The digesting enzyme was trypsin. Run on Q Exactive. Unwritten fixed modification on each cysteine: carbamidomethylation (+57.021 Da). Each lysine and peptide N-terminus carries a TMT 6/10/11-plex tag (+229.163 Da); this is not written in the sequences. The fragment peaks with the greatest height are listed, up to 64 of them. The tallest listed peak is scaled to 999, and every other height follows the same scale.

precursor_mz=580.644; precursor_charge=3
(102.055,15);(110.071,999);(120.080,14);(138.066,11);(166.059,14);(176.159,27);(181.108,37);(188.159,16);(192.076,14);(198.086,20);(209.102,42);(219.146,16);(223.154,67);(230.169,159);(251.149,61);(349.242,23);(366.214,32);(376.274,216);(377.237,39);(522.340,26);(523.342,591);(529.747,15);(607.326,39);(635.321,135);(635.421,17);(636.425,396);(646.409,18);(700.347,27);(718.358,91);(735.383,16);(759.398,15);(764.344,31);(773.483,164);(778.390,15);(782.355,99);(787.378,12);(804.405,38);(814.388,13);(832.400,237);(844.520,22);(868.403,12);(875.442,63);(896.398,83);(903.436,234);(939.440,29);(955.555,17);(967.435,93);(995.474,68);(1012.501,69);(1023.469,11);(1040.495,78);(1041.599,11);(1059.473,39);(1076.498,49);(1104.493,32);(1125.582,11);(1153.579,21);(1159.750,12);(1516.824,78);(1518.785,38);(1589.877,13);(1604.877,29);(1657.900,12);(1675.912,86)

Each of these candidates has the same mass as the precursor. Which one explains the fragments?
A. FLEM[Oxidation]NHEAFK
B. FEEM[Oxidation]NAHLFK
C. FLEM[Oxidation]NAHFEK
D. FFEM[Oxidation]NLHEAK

It is B, FEEM[Oxidation]NAHLFK. Compare the matched b and y ions: 3 for A, 11 for B, 2 for C and 2 for D.

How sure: 99%
Annotation: y1 at 376.274, y2 at 523.342, y3 at 636.425, y4 at 773.483, y5 at 844.520, b1 at 377.237, b3 at 635.321, b4 at 782.355, b5 at 896.398, b6 at 967.435, b7 at 1104.493, y7-CH4SO at 1041.599, b4-CH4SO at 718.358, b4-H2O at 764.344, b5-CH4SO at 832.400, b6-CH4SO at 903.436, b7-CH4SO at 1040.495, b8-CH4SO at 1153.579, a1 at 349.242, a3 at 607.326, a5 at 868.403, a6 at 939.440, a7 at 1076.498, int AH-CO at 181.108, int AH at 209.102, int HL-CO at 223.154, int HL at 251.149, E immonium at 102.055, H immonium at 110.071, F immonium at 120.080, cleaved tag at 230.169